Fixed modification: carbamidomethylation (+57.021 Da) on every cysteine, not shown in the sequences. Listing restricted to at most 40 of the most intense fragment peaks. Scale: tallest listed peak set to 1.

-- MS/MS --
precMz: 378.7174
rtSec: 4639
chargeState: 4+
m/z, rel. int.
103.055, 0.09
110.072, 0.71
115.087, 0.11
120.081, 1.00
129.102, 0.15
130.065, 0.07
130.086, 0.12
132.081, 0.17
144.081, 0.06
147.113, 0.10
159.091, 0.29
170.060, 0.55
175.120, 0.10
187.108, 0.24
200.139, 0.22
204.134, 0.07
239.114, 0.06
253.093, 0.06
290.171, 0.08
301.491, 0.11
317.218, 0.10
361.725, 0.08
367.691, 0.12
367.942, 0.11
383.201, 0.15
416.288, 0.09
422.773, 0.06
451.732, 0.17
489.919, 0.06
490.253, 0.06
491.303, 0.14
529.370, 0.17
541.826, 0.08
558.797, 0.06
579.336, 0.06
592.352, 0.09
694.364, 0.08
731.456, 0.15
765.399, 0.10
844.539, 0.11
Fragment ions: 120.081 immonium F | 110.072 immonium H | 159.091 immonium W | 200.139 y_2-18 | 731.456 y_6 | 129.102 y_1-18 | 491.303 y_8(2+) | 130.086 y_1-17 | 844.539 y_7 | 147.113 y_1 | 592.352 y_10(2+) | 541.826 y_9(2+) | 422.773 y_7(2+) | 239.114 int(TH)
Suggested sequence: WAATTHIFRPLAK - 99%
Mods: none
Calculated mass: 1510.8409 Da
Precursor mass error: -0.2 ppm
Bonds covered: 6 of 12
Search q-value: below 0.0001
Protein's organism: Mus musculus

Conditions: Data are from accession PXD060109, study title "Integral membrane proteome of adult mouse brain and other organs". Sample origin: Mus musculus. Experimental condition: genotype: wild type; material: forebrain; extract: integral membrane fraction (carbonate-extracted); time: adult. Proteins were subjected to digestion with trypsin.